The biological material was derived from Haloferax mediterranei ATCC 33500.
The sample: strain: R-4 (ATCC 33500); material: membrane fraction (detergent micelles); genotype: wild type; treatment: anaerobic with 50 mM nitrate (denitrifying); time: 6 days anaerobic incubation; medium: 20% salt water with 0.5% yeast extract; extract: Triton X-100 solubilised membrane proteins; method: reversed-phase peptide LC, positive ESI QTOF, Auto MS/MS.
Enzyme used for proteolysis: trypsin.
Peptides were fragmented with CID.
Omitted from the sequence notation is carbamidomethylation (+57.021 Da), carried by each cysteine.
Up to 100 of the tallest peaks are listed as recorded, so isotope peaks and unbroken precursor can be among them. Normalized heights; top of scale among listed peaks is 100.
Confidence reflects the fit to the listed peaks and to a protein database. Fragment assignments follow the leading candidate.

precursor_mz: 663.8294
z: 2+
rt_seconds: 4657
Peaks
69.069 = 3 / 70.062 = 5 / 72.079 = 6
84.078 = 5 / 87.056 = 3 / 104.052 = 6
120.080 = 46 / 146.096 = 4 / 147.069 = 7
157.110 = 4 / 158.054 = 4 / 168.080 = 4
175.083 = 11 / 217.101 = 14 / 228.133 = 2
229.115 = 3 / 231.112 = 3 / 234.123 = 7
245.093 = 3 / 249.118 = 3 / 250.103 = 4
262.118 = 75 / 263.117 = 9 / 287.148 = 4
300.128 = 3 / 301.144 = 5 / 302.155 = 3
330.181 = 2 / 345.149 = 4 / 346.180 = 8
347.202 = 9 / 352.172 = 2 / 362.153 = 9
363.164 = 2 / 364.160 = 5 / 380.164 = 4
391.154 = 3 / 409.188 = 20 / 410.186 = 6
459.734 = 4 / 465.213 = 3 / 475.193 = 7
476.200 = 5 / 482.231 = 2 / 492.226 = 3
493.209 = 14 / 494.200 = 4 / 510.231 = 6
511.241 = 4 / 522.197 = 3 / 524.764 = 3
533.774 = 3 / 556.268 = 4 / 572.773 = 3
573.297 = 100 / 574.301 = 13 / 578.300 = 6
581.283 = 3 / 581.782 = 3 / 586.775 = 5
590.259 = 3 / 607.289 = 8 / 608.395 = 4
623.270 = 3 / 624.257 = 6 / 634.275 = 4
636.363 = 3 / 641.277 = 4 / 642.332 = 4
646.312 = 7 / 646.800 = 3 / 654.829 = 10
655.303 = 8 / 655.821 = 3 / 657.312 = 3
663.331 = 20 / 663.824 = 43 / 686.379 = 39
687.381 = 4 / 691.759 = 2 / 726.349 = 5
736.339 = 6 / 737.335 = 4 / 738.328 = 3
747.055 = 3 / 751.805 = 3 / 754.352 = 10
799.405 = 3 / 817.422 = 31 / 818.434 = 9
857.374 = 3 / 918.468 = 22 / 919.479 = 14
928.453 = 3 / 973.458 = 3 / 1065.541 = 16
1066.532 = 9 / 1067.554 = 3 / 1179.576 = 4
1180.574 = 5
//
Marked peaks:
* 104.052 = M immonium
* 120.080 = F immonium
* 234.123 = a2
* 245.093 = b2-NH3
* 262.118 = b2
* 287.148 = y5^2
* 330.181 = y3-NH3
* 346.180 = int(TML)
* 347.202 = y3
* 362.153 = int(FTM-H2O)
* 363.164 = int(NFT)
* 380.164 = int(FTM)
* 409.188 = b3
* 459.734 = y8^2
* 492.226 = b4-H2O
* 493.209 = b4-NH3
* 510.231 = b4
* 524.764 = y9-NH3^2
* 556.268 = y5-NH3
* 573.297 = y5
* 574.301 = y5 iso1
* 581.283 = y10-H2O^2
* 581.782 = y10-NH3^2
* 623.270 = b5-H2O
* 624.257 = b5-NH3
* 641.277 = b5
* 654.829 = precursor-H2O^2
* 655.303 = precursor-NH3^2
* 663.824 = precursor^2
* 686.379 = y6
* 687.381 = y6 iso1
* 736.339 = b6-H2O
* 754.352 = b6
* 799.405 = y7-H2O
* 817.422 = y7
* 918.468 = y8
* 919.479 = y8 iso1
* 1065.541 = y9
* 1179.576 = y10
* 1180.574 = y10 iso1
Sequences that fit:
1. FNFTMLPETAR [0.99]
Modified residues: none
Precursor error: +0.3 ppm
Share of listed intensity explained: 67%
Backbone bonds with an ion: 7 of 10
Species: Haloferax mediterranei
Measured neutral mass: 1325.644 Da
Residues whose order the peaks leave open: P7-E8, T9-R11